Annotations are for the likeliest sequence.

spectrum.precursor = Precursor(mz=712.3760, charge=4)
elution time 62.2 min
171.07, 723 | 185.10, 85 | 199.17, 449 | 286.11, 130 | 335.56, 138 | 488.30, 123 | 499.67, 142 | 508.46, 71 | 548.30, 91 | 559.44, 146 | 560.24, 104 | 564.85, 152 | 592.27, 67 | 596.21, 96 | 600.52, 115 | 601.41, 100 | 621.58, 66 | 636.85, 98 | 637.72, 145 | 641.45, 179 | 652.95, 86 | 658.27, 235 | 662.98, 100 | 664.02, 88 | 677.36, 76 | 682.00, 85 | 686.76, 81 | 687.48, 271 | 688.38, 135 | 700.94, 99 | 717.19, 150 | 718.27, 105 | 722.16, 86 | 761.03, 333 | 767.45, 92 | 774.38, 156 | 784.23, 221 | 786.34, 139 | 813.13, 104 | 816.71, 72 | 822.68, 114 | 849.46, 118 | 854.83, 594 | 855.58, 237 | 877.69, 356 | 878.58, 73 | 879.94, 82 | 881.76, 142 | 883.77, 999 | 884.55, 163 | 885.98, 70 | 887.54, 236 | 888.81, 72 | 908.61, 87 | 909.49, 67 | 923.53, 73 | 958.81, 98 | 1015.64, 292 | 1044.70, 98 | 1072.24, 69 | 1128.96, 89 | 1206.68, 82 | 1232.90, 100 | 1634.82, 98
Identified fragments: y5 488.30, y6 +A 559.44, y7 +Q 687.48, y8 +V 786.34, y9 +T 887.54, y10 +Q 1015.64, y10^2 508.46, y14^2 686.76, y15^2 +A 722.16, y18^2 +PIY 908.61, y23^2 1232.90, y24^3 +P 854.83, y25^3 +S 883.77, b2 +VV 199.17, b3 +S 286.11, b11^2 621.58, y14-H2O^2 677.36, y25-H2O^3 877.69, a2 171.07, b10^2 or y11^2 564.85, y13^2 or y19^3 658.27, y7 isotope 688.38
ID: VVSPDTFERPIYAGN[Deamidated]AIQTVQAGAGKR - highly likely
Modified residues: deamidation on N15 | Chemical formula: C125H200N36O40 | Precursor error: +0.9 ppm | Explained intensity: 54% | Protein: Electron transfer flavoprotein subunit alpha (Mchl_1823, B7KV15) | Taxon: Methylorubrum extorquens | Observed mass: 2845.475 Da

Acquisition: The sample analysed here came from Methylorubrum extorquens PA1. The peptides come from proteins digested with trypsin. Fragmentation by HCD; spectra measured on Orbitrap Fusion. Fragment masses are of low resolution, good to about 0.5 m/z.